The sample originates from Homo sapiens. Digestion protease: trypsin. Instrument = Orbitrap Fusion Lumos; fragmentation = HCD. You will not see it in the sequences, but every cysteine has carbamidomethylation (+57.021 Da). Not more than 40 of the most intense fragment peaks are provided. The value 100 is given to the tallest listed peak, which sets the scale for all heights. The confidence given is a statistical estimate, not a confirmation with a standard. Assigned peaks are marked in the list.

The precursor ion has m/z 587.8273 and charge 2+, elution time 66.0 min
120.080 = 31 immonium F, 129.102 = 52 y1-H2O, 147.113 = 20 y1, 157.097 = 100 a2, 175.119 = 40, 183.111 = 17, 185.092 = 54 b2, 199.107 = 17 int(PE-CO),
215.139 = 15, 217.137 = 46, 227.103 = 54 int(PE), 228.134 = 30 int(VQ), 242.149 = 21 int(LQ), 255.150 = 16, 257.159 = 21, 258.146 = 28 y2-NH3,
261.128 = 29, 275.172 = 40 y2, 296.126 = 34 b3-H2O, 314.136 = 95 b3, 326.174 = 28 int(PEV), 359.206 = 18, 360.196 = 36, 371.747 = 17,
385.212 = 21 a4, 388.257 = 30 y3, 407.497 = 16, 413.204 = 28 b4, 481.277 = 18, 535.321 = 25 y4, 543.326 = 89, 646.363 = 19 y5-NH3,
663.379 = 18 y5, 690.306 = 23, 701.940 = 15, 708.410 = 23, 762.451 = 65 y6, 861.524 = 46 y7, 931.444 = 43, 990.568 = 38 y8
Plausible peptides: {"SPEVVQFLQK": "99%"}
Modifications: none
Formula: C54H87N13O16
Precursor mass error: +0.6 ppm
Matched intensity: 65%
Organism: Homo sapiens
Order not shown by the fragments: S1-P2